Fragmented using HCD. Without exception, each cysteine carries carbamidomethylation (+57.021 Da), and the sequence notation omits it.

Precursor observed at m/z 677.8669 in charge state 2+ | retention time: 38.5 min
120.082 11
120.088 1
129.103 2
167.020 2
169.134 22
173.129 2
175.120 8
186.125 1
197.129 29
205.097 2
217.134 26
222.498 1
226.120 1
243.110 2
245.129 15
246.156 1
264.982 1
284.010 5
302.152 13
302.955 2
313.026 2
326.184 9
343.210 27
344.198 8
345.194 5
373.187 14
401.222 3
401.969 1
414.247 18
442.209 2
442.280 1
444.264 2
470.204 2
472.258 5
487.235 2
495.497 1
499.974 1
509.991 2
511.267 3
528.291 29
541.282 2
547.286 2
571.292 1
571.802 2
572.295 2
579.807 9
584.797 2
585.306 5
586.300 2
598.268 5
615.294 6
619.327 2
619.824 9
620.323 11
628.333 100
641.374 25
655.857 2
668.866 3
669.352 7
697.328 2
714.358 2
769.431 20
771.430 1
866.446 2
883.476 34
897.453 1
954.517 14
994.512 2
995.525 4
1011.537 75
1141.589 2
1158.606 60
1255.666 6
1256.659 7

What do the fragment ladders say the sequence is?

The 2+ precursor at m/z 677.8669 corresponds to a neutral mass of 1353.719 Da.

We read the y series from the C-terminus, starting from water plus a proton (19.018):
y1 175.120: +156.102 = R
y2 246.156: +71.036 = A
y3 343.210: +97.054 = P
y4 414.247: +71.037 = A
y5 528.291: +114.044 = N
y6 641.374: +113.083 = L/I
y7 769.431: +128.057 = Q
y8 883.476: +114.045 = N
y9 954.517: +71.041 = A
y10 1011.537: +57.020 = G
y11 1158.606: +147.069 = F
y12 1255.666: +97.060 = P
Subtracting the last y ion from MH+: 99.06 = V

b series (read from the N-terminus; start 1.007, a proton):
b2 197.129: +196.122 = possibly P + V
b3 344.198: +147.069 = F
b4 401.222: +57.024 = G
b5 472.258: +71.036 = A
b6 586.300: +114.042 = N
b7 714.358: +128.058 = Q

Peptide match VPFGANQLNAPAR; calc. mass 1353.715 Da. These steps cannot tell L from I.

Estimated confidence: 99%
Fragment annotation: y1+ (175.120), y2+ (246.156), y3+ (343.210), y4+ (414.247), y5+ (528.291), y6+ (641.374), y7+ (769.431), y8+ (883.476), y9+ (954.517), y10+ (1011.537), y11+ (1158.606), y11++ (579.807), y12+ (1255.666), y12++ (628.333), b2+ (197.129), b3+ (344.198), b4+ (401.222), b5+ (472.258), b6+ (586.300), b7+ (714.358), y5-NH3+ (511.267), y8-NH3+ (866.446), y11-NH3+ (1141.589), y11-NH3++ (571.292), y12-NH3++ (619.824), b3-H2O+ (326.184), b7-NH3+ (697.328), b10-H2O+ (994.512), a2+ (169.134), a5+ (444.264), precursor-H2O++ (668.866), precursor-NH3++ (669.352), int. FG (205.097), int. PF-CO (217.134), int. NQ (243.110), int. PF (245.129), int. PFG (302.152), int. PFGA (373.187), int. PFGAN (487.235), int. PFGANQ (615.294), F immonium (120.082), y12-NH3++ 13C (620.323), y12+ 13C (1256.659)